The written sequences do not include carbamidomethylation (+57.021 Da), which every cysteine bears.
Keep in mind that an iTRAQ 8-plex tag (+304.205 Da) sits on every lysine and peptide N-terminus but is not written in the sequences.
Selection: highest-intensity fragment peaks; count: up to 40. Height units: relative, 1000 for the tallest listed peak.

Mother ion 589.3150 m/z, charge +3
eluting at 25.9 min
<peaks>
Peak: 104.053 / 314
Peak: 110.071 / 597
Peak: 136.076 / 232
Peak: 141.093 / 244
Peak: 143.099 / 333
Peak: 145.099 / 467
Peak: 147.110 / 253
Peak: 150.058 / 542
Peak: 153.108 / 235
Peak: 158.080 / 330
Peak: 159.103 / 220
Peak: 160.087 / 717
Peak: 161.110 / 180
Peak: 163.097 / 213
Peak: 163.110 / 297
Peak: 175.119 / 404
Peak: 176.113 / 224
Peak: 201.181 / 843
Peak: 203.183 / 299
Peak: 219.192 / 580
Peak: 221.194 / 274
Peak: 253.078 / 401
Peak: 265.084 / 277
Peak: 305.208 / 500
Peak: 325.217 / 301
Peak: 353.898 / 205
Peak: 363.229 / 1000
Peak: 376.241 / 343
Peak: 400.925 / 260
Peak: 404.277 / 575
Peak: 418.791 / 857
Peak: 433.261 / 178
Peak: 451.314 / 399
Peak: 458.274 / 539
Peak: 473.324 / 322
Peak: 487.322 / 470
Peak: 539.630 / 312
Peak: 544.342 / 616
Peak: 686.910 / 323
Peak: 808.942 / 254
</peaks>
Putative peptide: VKHNLGDEDM
Reliability: 99%
Mods: only the fixed ones
Molecular formula: C61[13C]14H124N20[15N]2O24S
Calculated monoisotopic mass: 1764.9290 Da
Mass error: -3.3 ppm
Backbone bonds with an ion: 7 of 9
From protein: Rab GDP dissociation inhibitor (C7M84_002614, A0A3R7N6N6)
Peak assignments: y1 150.06; y2 265.08; b1 404.28; b2^2 418.79; b3^2 487.32; b4^2 544.34; b7^2 686.91; b9^2 808.94; M immonium 104.05; H immonium 110.07; cleaved tag 305.21

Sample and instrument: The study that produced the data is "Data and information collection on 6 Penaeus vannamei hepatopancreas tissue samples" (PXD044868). Source organism: Penaeus vannamei. Sample conditions: material: hepatopancreas; treatment: white spot syndrome virus infection; time: 12 h post infection. Digestion protease: trypsin. MS/MS acquired on Q Exactive HF.